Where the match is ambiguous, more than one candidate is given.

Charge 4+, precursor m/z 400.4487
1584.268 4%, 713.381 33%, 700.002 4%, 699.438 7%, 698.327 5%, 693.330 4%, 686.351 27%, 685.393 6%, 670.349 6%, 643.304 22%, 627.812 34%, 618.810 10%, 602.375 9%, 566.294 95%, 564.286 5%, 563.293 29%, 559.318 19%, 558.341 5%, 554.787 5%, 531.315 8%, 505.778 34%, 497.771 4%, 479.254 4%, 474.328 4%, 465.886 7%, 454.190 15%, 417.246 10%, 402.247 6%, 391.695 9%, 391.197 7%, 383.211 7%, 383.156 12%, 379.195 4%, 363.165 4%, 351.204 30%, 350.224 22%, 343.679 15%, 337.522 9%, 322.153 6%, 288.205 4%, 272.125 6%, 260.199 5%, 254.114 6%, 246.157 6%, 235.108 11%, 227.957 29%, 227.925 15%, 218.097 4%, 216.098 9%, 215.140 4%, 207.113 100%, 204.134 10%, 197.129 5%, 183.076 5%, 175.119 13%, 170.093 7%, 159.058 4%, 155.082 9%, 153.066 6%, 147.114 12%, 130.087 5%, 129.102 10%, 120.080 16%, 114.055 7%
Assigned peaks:
- 175.119: y1
- 246.157: y2
- 383.211: y3
- 505.778: y8^2
- 337.522: y8^3
- 563.293: y9^2
- 627.812: y10^2
- 693.330: y11^2
- 554.787: y9-NH3^2
- 618.810: y10-H2O^2
First choice: VNMEDLREQTHAR (99%)
Modifications: none; Calculated monoisotopic mass: 1597.7631 Da; Explained intensity: 18%; Bonds covered: 7 of 12

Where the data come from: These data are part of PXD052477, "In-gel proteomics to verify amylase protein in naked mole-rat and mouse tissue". Species listed for the study: Mus musculus and Heterocephalus glaber. Conditions of this sample: extract: in-gel tryptic digest. Protease used: trypsin. These are HCD spectra acquired on Orbitrap Exploris 480.